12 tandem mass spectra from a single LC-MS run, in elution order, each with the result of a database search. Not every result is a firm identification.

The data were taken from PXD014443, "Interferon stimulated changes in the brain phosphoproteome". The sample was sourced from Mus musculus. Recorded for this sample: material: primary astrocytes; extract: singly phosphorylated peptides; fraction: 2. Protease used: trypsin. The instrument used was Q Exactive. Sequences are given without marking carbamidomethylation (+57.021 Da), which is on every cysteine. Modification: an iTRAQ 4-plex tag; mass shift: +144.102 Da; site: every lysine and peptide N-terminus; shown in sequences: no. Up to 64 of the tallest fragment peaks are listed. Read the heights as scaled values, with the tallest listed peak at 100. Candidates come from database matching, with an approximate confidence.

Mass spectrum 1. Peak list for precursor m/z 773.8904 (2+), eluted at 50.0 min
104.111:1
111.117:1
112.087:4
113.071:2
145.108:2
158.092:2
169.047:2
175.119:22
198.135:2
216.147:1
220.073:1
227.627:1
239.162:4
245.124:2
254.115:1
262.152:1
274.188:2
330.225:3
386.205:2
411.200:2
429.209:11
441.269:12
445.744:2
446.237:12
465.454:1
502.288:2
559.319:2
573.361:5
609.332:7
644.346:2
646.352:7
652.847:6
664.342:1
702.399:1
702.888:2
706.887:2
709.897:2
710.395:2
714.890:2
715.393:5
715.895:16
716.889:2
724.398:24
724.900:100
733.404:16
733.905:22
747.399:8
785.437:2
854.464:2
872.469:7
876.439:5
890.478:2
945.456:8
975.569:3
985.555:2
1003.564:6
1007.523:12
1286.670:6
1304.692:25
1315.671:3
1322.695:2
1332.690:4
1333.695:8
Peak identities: 175.12 is y1 +R; 262.15 is y2 +S; 446.24 is y4 +PS; 559.32 is y5 +L; 646.35 is y6 +S; 747.40 is y7 +T; 876.44 is y8 +E; 158.09 is y1-NH3; 245.12 is y2-NH3; 429.21 is y4-NH3; 945.46 is y9-H3PO4; 609.33 is y10-H3PO4++; 573.36 is b3-H3PO4; 702.40 is b4-H3PO4; 890.48 is b6-H3PO4; 445.74 is b6-H3PO4++; 1003.56 is b7-H3PO4; 502.29 is b7-H3PO4++; 724.90 is p-H3PO4++; 112.09 is Imm-R-NH3; 145.11 is whole tag
Best hit: SKS[Phospho]ETSLPSSR (probable)

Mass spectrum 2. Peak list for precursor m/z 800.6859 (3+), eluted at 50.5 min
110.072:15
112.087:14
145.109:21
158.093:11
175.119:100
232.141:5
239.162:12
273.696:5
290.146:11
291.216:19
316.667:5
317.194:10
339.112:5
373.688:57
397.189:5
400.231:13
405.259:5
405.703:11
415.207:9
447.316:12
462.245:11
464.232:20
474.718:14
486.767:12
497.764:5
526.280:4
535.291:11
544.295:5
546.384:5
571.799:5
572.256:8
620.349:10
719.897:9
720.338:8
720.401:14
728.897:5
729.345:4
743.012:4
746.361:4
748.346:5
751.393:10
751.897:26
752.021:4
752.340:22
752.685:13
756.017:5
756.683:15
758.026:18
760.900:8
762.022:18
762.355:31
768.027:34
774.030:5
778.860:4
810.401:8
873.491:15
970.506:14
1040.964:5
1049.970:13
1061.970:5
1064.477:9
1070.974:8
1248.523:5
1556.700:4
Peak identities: 175.12 is y1 +R; 290.15 is y2 +D; 316.67 is y4++ +WR; 373.69 is y5++ +N; 474.72 is y7++ +SD; 232.14 is b1 +S; 158.09 is y1-NH3; 729.35 is y5-NH3; 544.30 is b4-H3PO4; 810.40 is b6-H3PO4; 405.70 is b6-H3PO4++; 462.25 is b7-H3PO4++; 497.76 is b8-H3PO4++; 1556.70 is b14-H3PO4; 778.86 is b14-H3PO4++; 1064.48 is b18-H3PO4++; 768.03 is p-H3PO4+++; 572.26 is DNWR internal; 110.07 is Imm-H; 112.09 is Imm-R-NH3; 145.11 is whole tag
Best hit: SS[Phospho]SREHLASGSESDNWRDR (possible); else SSS[Phospho]REHLASGSESDNWRDR (possible)

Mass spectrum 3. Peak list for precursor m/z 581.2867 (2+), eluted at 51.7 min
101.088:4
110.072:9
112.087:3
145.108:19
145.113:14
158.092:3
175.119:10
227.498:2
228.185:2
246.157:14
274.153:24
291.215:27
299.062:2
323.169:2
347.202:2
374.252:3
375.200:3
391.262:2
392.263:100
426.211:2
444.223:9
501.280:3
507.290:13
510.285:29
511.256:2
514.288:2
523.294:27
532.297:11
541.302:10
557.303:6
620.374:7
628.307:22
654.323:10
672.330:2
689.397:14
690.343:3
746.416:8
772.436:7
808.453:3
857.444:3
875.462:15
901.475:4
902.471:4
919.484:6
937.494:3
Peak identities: 291.22 is y1 +K; 392.26 is y2 +T; 507.29 is y3 +D; 620.37 is y4 +L; 274.15 is b1 +E; 375.20 is b2 +T; 374.25 is y2-H2O; 689.40 is y5-H3PO4; 444.22 is b3-H3PO4; 557.30 is b4-H3PO4; 672.33 is b5-H3PO4; 246.16 is a1; 347.20 is a2; 532.30 is p-H3PO4++; 145.11 is whole tag
Best hit: ETS[Phospho]LDTK (confident)

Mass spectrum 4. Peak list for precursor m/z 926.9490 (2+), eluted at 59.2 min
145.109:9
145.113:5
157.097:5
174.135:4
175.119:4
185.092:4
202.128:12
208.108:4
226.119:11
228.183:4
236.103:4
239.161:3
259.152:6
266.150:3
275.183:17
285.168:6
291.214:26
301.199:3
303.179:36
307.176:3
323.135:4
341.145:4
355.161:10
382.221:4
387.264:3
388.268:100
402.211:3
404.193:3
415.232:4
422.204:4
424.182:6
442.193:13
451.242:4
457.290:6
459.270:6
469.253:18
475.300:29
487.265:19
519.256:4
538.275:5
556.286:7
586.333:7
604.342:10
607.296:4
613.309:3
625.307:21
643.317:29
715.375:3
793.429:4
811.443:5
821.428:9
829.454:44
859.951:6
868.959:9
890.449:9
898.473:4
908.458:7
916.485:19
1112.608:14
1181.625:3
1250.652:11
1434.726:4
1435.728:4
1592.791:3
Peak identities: 291.21 is y1 +K; 388.27 is y2 +P; 475.30 is y3 +S; 604.34 is y4 +E; 829.45 is y6 +PQ; 916.49 is y7 +S; 1112.61 is y9 +PV; 202.13 is b1 +G; 303.18 is b2 +T; 487.27 is b4 +PS; 457.29 is y3-H2O; 586.33 is y4-H2O; 715.38 is y5-NH3; 811.44 is y6-H2O; 898.47 is y7-H2O; 1181.63 is y10-H3PO4; 285.17 is b2-H2O; 382.22 is b3-H2O; 469.25 is b4-H2O; 556.29 is b5-H2O; 643.32 is b6-H3PO4; 174.14 is a1; 275.18 is a2; 459.27 is a4; 157.10 is PS-CO internal; 185.09 is PS internal; 226.12 is PQ internal; 355.16 is PQE internal; 442.19 is SPQE internal; 145.11 is whole tag
Best hit: GTPSSS[Phospho]PVSPQESPK (likely); else GTPSS[Phospho]SPVSPQESPK (unlikely)

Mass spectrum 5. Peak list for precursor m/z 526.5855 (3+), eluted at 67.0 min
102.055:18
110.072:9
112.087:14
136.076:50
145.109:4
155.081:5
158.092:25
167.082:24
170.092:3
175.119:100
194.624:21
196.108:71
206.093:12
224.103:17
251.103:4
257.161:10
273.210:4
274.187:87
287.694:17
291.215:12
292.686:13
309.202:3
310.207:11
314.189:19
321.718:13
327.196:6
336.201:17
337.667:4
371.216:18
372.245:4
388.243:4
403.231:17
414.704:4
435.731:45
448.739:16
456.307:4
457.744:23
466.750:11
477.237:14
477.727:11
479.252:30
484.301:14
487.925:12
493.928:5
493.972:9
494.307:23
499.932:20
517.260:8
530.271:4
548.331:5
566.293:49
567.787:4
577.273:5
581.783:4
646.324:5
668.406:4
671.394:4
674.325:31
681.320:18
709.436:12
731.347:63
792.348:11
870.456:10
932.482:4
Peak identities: 175.12 is y1 +R; 274.19 is y2 +V; 403.23 is y3 +E; 566.29 is y4 +Y; 681.32 is y5 +D; 388.24 is b2 +SR; 194.62 is b2++; 158.09 is y1-NH3; 257.16 is y2-NH3; 792.35 is y6-NH3; 371.22 is b2-NH3; 484.30 is b3-NH3; 292.69 is b4-H3PO4++; 671.39 is b5-H3PO4; 336.20 is b5-H3PO4++; 457.74 is b7-H3PO4++; 493.93 is p-H3PO4+++; 102.06 is Imm-E; 112.09 is Imm-R-NH3; 136.08 is Imm-Y; 145.11 is whole tag
Best hit: SRLT[Phospho]SQDYEVR (probable); else SRLTS[Phospho]QDYEVR (unlikely)

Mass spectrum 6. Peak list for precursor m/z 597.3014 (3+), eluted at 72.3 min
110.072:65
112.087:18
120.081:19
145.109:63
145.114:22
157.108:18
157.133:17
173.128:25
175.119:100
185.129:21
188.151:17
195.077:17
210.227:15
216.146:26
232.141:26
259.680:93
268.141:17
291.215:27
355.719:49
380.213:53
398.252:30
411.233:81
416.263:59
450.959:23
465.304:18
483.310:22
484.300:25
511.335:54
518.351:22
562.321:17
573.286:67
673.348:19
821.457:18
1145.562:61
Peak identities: 175.12 is y1 +R; 518.35 is y3 +AK; 259.68 is y3++; 821.46 is y6 +STD; 411.23 is y6++; 216.15 is b1 +A; 416.26 is b3 +LS; 157.11 is y1-H2O; 398.25 is b3-H2O; 511.34 is b4-H2O; 188.15 is a1; 112.09 is Imm-R-NH3; 145.11 is whole tag
Best hit: ALSLS[Phospho]SADSTDAKR (unlikely); else ALSLSS[Phospho]ADSTDAKR (unlikely); else ALS[Phospho]LSSADSTDAKR (unlikely)

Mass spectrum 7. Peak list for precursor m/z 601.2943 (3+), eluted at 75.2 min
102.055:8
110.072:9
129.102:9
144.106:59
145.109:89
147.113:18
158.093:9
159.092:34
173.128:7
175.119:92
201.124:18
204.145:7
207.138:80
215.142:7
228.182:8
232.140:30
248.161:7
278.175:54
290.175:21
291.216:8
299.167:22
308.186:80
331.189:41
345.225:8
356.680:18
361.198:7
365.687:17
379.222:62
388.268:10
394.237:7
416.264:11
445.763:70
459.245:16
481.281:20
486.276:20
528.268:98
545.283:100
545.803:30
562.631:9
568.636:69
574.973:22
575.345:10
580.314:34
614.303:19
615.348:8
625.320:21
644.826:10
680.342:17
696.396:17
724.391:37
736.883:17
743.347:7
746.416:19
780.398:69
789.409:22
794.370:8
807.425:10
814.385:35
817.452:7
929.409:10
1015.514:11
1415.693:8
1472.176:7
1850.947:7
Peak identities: 175.12 is y1 +R; 361.20 is y2 +W; 545.28 is y4 +PS; 232.14 is b1 +S; 345.23 is b2 +L; 416.26 is b3 +A; 445.76 is b6++ +SKD; 481.28 is b7++ +A; 545.80 is b8++ +E; 814.39 is b12++; 158.09 is y1-NH3; 614.30 is y5-H3PO4; 743.35 is y6-H3PO4; 929.41 is y8-H3PO4; 644.83 is y10-H3PO4++; 680.34 is y11-H3PO4++; 736.88 is y12-H3PO4++; 580.31 is b9-H3PO4++; 204.15 is a1; 388.27 is a3; 568.64 is p-H3PO4+++; 102.06 is Imm-E; 159.09 is Imm-W; 145.11 is whole tag
Best hit: SLASKDAES[Phospho]PSWR (confident)

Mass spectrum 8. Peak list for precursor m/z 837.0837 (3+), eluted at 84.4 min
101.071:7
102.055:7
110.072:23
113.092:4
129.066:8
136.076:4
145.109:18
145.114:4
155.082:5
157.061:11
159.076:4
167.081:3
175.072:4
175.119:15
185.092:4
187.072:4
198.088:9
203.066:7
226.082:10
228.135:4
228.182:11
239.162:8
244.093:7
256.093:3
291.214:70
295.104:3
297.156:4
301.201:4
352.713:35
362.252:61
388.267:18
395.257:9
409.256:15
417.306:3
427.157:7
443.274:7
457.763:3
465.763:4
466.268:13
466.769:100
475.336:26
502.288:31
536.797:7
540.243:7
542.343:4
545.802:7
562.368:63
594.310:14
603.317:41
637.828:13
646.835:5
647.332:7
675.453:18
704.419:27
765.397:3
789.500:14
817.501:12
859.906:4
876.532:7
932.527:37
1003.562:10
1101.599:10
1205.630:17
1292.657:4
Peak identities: 291.21 is y1 +K; 362.25 is y2 +A; 475.34 is y3 +L; 562.37 is y4 +S; 675.45 is y5 +L; 789.50 is y6 +N; 395.26 is y6++; 876.53 is y7 +S; 417.31 is b1 +K; 704.42 is b4 +SAE; 352.71 is b4++; 817.50 is b5 +L; 409.26 is b5++; 932.53 is b6 +D; 466.77 is b6++; 1003.56 is b7 +A; 502.29 is b7++; 545.80 is b8++ +S; 1205.63 is b9 +D; 603.32 is b9++; 1292.66 is b10 +S; 646.84 is b10++; 457.76 is b6-H2O++; 536.80 is b8-H2O++; 594.31 is b9-H2O++; 637.83 is b10-H2O++; 157.06 is SS-H2O internal; 159.08 is SA internal; 175.07 is SS internal; 187.07 is DA internal; 203.07 is SD internal; 228.14 is NL internal; 102.06 is Imm-E; 145.11 is whole tag
Best hit: KSAELDASDSSSS[Phospho]SNLSLAK (unlikely); else KSAELDASDSS[Phospho]SSSNLSLAK (unlikely); else KSAELDASDSSS[Phospho]SSNLSLAK (unlikely)

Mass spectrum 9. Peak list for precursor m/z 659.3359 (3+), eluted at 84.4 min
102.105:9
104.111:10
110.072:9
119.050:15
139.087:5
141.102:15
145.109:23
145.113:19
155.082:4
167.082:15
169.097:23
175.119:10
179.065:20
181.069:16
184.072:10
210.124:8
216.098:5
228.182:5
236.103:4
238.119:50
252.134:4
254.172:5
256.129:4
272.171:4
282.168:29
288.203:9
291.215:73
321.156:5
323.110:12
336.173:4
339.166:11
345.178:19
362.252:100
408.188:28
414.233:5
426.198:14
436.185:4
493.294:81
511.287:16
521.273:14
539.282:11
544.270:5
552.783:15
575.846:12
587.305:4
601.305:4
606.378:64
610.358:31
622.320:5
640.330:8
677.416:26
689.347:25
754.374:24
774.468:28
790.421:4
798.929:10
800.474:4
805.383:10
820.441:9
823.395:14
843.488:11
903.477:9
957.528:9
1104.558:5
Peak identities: 291.22 is y1 +K; 362.25 is y2 +A; 493.29 is y3 +M; 606.38 is y4 +L; 677.42 is y5 +A; 774.47 is y6 +P; 282.17 is b1 +H; 820.44 is b7; 843.49 is y7-H3PO4; 957.53 is y8-H3PO4; 798.93 is y15-H3PO4++; 689.35 is b6-H2O; 345.18 is b6-H2O++; 903.48 is b8-H2O; 1104.56 is b10-H3PO4; 552.78 is b10-H3PO4++; 601.31 is b11-H3PO4++; 254.17 is a1; 141.10 is PA-CO internal; 155.08 is PG internal; 169.10 is PA internal; 216.10 is TN internal; 252.13 is PPG internal; 339.17 is PPGS internal; 426.20 is PPGSS internal; 539.28 is PPGSSI internal; 110.07 is Imm-H; 145.11 is whole tag
Best hit: HPPGSSITNS[Phospho]PALMAK (probable); else HPPGSS[Phospho]ITNSPALMAK (unlikely); else HPPGS[Phospho]SITNSPALMAK (unlikely)

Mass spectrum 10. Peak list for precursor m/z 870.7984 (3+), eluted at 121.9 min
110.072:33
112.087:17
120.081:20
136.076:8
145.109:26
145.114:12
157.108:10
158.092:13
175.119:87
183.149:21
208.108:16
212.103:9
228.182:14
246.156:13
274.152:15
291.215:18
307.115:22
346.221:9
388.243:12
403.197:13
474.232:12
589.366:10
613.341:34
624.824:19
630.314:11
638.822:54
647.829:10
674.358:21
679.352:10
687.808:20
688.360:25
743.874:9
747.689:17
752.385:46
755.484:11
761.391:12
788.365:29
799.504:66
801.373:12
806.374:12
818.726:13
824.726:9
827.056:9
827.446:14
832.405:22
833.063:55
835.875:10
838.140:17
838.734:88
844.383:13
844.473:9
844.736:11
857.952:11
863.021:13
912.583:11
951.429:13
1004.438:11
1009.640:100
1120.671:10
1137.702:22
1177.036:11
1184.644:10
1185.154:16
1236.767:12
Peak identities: 175.12 is y1 +R; 589.37 is y5; 799.50 is y7 +PI; 912.58 is y8 +L; 1009.64 is y9 +P; 1137.70 is y10 +Q; 1236.77 is y11 +V; 863.02 is y14++ +SEK; 388.24 is b2 +SR; 687.81 is b9++; 801.37 is b11++ +VQ; 157.11 is y1-H2O; 158.09 is y1-NH3; 1120.67 is y10-NH3; 788.37 is b6-H3PO4; 1004.44 is b8-H3PO4; 638.82 is b9-H3PO4++; 688.36 is b10-H3PO4++; 752.39 is b11-H3PO4++; 838.14 is p-H3PO4+++; 112.09 is Imm-R-NH3; 145.11 is whole tag
Best hit: SRS[Phospho]ESDSEKVQPLPISTIIR (possible); else SRSES[Phospho]DSEKVQPLPISTIIR (unlikely); else SRSESDS[Phospho]EKVQPLPISTIIR (unlikely)

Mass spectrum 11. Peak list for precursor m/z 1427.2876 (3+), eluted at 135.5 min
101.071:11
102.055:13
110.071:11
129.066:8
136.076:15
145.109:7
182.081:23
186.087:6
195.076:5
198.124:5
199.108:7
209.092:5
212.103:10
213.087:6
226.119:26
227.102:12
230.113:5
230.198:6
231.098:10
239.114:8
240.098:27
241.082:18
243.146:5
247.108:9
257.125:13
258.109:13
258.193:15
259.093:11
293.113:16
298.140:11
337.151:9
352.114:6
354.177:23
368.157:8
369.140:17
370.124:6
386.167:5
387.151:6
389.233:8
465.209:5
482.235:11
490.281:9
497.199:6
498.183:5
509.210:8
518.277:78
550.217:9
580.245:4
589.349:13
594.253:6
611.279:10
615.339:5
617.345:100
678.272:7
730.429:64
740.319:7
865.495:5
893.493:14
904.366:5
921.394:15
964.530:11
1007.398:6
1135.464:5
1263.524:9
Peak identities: 182.08 is y1 +Y; 921.39 is y7; 258.19 is b1 +L; 389.23 is b2 +M; 518.28 is b3 +E; 617.35 is b4 +V; 730.43 is b5 +L; 893.49 is b6 +Y; 964.53 is b7 +A; 293.11 is y2-H2O; 550.22 is y4-H2O; 678.27 is y5-H2O; 904.37 is y7-NH3; 1263.52 is y21-NH3++; 230.20 is a1; 490.28 is a3; 589.35 is a4; 865.50 is a6; 186.09 is GQ internal; 198.12 is QP-CO internal; 199.11 is EP-CO internal; 209.09 is EP-H2O internal; 212.10 is QT-H2O internal; 213.09 is TE-H2O internal; 226.12 is QP internal; 227.10 is EP internal; 230.11 is QT internal; 231.10 is TE internal; 240.10 is EQ-H2O internal; 241.08 is EE-H2O internal; 257.13 is QQ internal; 258.11 is EQ internal; 259.09 is EE internal; 298.14 is PEA internal; 354.18 is QQP internal; 368.16 is QQE-H2O internal; 369.14 is EQE-H2O internal; 386.17 is QQE internal; 387.15 is EQE internal; 482.24 is QQPQ internal; 509.21 is HDQQ internal; 611.28 is PQQQE internal; 740.32 is PQQQEE internal; 101.07 is Imm-Q; 102.06 is Imm-E; 110.07 is Imm-H; 136.08 is Imm-Y; 145.11 is whole tag
Best hit: LMEVLYASDEQEGQTEEPEAEEQAHDQQPQQQEEY (probable)

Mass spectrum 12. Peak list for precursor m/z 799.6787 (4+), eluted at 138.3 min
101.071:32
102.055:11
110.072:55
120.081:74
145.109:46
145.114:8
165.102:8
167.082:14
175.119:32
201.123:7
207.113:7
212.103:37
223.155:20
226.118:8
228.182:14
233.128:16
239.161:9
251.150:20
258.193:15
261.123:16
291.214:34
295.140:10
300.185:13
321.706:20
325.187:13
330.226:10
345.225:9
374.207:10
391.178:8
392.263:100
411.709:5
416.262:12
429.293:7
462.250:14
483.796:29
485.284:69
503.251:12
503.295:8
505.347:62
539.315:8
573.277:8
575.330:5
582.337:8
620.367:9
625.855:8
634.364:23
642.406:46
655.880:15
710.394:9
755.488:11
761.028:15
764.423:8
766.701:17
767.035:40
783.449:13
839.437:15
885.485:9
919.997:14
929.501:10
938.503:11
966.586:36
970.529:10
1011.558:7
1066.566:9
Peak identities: 291.21 is y1 +K; 392.26 is y2 +T; 505.35 is y3 +I; 642.41 is y4 +H; 321.71 is y4++; 755.49 is y5 +L; 966.59 is y7 +PN; 483.80 is y7++; 258.19 is b1 +L; 345.23 is b2 +S; 416.26 is b3 +A; 539.32 is y8-NH3++; 485.28 is b4-H3PO4; 582.34 is b5-H3PO4; 710.39 is b6-H3PO4; 839.44 is b7-H3PO4; 938.50 is b8-H3PO4; 634.36 is b10-H3PO4++; 764.42 is b12-H3PO4++; 885.49 is b14-H3PO4++; 1066.57 is b17-H3PO4++; 212.10 is PN internal; 223.16 is LH-CO internal; 226.12 is PQ internal; 233.13 is PY-CO internal; 251.15 is LH internal; 261.12 is PY internal; 325.19 is PNL internal; 330.23 is GK internal; 374.21 is PYL internal; 429.29 is VGK internal; 462.25 is PNLH internal; 503.25 is PYLE internal; 575.33 is PNLHI internal; 783.45 is PQEVGK internal; 101.07 is Imm-Q; 102.06 is Imm-E; 110.07 is Imm-H; 120.08 is Imm-F; 145.11 is whole tag
Best hit: LSAS[Phospho]PQEVGKPYLESFQPNLHITK (confident)